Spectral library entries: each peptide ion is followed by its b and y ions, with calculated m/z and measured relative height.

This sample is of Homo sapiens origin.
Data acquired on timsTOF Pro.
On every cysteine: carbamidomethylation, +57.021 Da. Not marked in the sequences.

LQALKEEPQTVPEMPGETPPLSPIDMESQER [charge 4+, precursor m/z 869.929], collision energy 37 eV
313.187	30	b3
426.271	20	b4
432.220	34	y3
519.252	37	y4
519.285	42	b9(2+)
552.753	56	y9(2+)
569.809	37	b10(2+)
596.269	51	y10(2+)
619.343	50	b11(2+)
648.295	25	y5
701.338	29	y12(2+)
732.391	10	b13(2+)
749.864	100	y13(2+)
779.335	37	y6
800.388	34	y14(2+)
812.451	41	b7
894.362	42	y7
939.469	25	b17(2+)
941.946	25	y17(2+)
989.993	31	b18(2+)
1007.446	13	y8
1007.466	12	y18(2+)
1104.499	29	y9
1120.514	47	y20(2+)
1138.610	17	b10
1191.531	4	y10
1237.679	13	b11
1401.668	17	y12
1463.774	25	b13
1498.721	19	y13
1599.768	15	y14

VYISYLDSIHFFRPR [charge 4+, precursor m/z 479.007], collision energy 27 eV
263.139	77	b2
463.255	46	b4
530.296	100	y8(2+)
587.809	66	y9(2+)
722.410	55	y5
725.883	72	y11(2+)
769.399	87	y12(2+)

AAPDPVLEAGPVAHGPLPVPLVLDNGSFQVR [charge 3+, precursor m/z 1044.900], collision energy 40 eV
240.134	43	b3
355.161	37	b4
452.214	48	b5
551.282	25	b6
636.346	42	y5
664.366	37	b7
672.867	86	y12(2+)
691.857	52	b15(2+)
770.928	75	y14(2+)
793.409	32	b8
796.925	49	b17(2+)
807.411	87	y7
864.446	36	b9
894.986	51	b19(2+)
904.507	50	y17(2+)
921.468	78	b10
922.438	22	y8
1000.054	6	b21(2+)
1008.555	31	y19(2+)
1035.522	33	y9
1106.615	56	y21(2+)
1134.590	28	y10
1135.126	28	y22(2+)
1170.645	100	y23(2+)
1235.166	66	y24(2+)
1291.708	51	y25(2+)
1344.727	40	y12
1366.226	15	b28(2+)
1382.706	6	b15
1389.769	35	y27(2+)
1430.256	43	b29(2+)

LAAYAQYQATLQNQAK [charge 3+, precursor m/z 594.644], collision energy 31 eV
256.166	63	b3
351.201	60	y6(2+)
419.229	41	b4
460.251	82	y4
490.266	35	b5
588.310	100	y5
618.325	21	b6
701.394	79	y6
781.388	67	b7
799.402	68	y14(2+)
802.442	57	y7
873.479	51	y8
909.446	35	b8
1001.537	49	y9
1164.601	18	y10

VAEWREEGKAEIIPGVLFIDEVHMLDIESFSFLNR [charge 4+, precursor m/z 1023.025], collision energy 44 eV
549.314	42	y4
578.791	52	b10(2+)
643.312	100	b11(2+)
699.854	43	b12(2+)
756.396	37	b13(2+)
771.378	18	b6
783.415	34	y6
804.923	56	b14(2+)
870.447	16	y7
882.968	96	b16(2+)
900.421	38	b7
999.489	32	y8
1013.044	31	b18(2+)
1112.573	43	y9
1227.600	29	y10
1289.654	47	y22(2+)

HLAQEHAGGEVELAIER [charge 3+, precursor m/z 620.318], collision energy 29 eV
251.150	8	b2
358.677	56	b6(2+)
394.196	100	b7(2+)
422.707	82	b8(2+)
515.739	61	b10(2+)
565.273	64	b11(2+)
579.289	49	b5
629.794	86	b12(2+)
640.833	35	y12(2+)
730.409	36	y6
769.384	39	y14(2+)
787.385	71	b7
804.902	53	y15(2+)
844.406	43	b8
861.444	51	y16(2+)
958.520	32	y8
1015.542	6	y9

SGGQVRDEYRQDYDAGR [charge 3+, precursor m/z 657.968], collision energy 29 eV
303.178	89	y3
330.141	12	b4
418.204	24	y4
572.263	75	y9(2+)
581.268	57	y5
585.310	37	b6
636.784	60	y10(2+)
694.297	51	y11(2+)
696.319	80	b12(2+)
700.337	100	b7
824.353	12	y7
829.380	9	b8
835.364	23	b14(2+)
899.393	81	b16(2+)

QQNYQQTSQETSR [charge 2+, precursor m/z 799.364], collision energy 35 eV
363.199	67	y3
371.167	53	b3
492.241	72	y4
534.231	46	b4
620.300	65	y5
662.289	50	b5
790.348	100	b6
808.380	17	y7
936.438	50	y8
1227.560	38	y10
1341.603	31	y11

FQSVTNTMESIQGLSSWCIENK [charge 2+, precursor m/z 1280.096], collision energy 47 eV
462.235	17	b4
503.282	66	y4
563.282	68	b5
663.313	26	y5
909.413	50	b8
1023.456	33	y8
1193.562	100	y10

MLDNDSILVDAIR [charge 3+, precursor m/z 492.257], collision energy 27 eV
245.132	29	b2
359.240	72	y3
360.159	23	b3
474.202	28	b4
474.267	100	y4
573.336	74	y5
589.229	35	b5
686.420	77	y6
789.345	5	b7
799.504	21	y7
886.536	44	y8

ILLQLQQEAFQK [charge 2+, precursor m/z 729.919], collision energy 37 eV
227.175	63	b2
275.171	35	y2
340.259	56	b3
422.240	42	y3
468.318	48	b4
493.277	100	y4
581.402	37	b5
622.320	32	y5
709.461	12	b6
750.378	68	y6
837.519	35	b7
878.437	38	y7
966.562	5	b8
991.521	45	y8
1037.599	15	b9
1119.579	26	y9
1232.663	28	y10
1345.747	25	y11

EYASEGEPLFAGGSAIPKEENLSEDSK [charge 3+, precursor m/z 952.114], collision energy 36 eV
293.113	69	b2
364.150	37	b3
451.182	79	b4
461.212	75	y8(2+)
565.246	51	y5
580.225	76	b5
637.246	62	b6
638.307	100	y11(2+)
694.849	8	y12(2+)
730.367	75	y13(2+)
766.289	57	b7
792.373	58	y7
830.905	66	y16(2+)
866.423	8	y17(2+)
996.500	43	y19(2+)
1045.026	56	y20(2+)
1050.459	42	y9
1123.494	54	b10
1138.058	46	y22(2+)
1194.531	39	b11
1202.579	31	y23(2+)
1246.095	42	y24(2+)
1275.606	38	y11
1281.614	46	y25(2+)

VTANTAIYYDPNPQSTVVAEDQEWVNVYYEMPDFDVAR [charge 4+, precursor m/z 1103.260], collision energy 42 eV
345.224	69	y3
410.203	100	y7(2+)
671.372	50	b7
722.347	62	y6
819.400	38	y7
997.499	78	b9
1242.546	36	y10
1405.609	65	y11

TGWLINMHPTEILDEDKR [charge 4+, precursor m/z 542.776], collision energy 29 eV
303.214	63	y2
345.156	45	b3
458.240	43	b4
547.283	100	y4
559.788	81	y9(2+)
608.314	53	y10(2+)
662.310	74	y5
676.844	84	y11(2+)
742.364	100	y12(2+)
775.394	66	y6
799.386	44	y13(2+)
811.406	37	b14(2+)
888.479	33	y7
912.470	71	y15(2+)
1017.521	22	y8
1118.569	16	y9
1215.622	56	y10